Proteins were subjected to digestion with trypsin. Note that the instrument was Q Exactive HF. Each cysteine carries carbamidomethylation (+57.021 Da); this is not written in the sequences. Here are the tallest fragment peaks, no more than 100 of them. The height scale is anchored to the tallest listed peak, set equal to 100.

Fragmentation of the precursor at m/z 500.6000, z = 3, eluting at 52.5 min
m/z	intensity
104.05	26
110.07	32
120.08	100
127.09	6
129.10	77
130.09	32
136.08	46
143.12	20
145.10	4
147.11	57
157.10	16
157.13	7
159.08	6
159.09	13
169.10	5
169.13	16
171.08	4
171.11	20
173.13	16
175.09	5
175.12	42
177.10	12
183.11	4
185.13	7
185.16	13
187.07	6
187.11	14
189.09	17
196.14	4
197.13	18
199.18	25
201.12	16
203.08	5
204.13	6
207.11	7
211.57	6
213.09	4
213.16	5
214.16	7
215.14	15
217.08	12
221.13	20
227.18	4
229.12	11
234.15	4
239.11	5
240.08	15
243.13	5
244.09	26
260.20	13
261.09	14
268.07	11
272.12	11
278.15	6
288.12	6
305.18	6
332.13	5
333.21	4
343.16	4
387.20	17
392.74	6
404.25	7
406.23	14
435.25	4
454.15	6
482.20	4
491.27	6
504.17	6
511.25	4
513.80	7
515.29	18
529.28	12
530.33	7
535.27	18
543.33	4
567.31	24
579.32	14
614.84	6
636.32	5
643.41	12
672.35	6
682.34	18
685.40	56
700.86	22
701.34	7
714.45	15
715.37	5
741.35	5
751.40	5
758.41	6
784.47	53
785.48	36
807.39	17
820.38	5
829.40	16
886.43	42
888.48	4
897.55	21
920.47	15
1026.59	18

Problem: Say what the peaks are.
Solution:
* 175.12 = y1 +R
* 387.20 = y3 +PD
* 515.29 = y4 +K
* 685.40 = y6 +GI
* 784.47 = y7 +V
* 392.74 = y7 2+
* 897.55 = y8 +I
* 1026.59 = y9 +E
* 513.80 = y9 2+
* 579.32 = y10 2+ +M
* 614.84 = y11 2+ +A
* 672.35 = y12 2+ +D
* 700.86 = y13 2+ +G
* 157.10 = b2 +VG
* 272.12 = b3 +D
* 343.16 = b4 +A
* 129.10 = a2
* 244.09 = internal GDA
* 332.13 = internal AME
* 104.05 = imm(M)

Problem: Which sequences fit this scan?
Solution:
- VGDAMEIVGIKPDR, firm

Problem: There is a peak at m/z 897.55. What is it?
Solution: Identity of m/z 897.55: y8 - the last 8 residues (IVGIKPDR), charge 1+.

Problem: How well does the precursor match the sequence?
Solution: Error -2.1 ppm vs. calculated m/z 500.6011.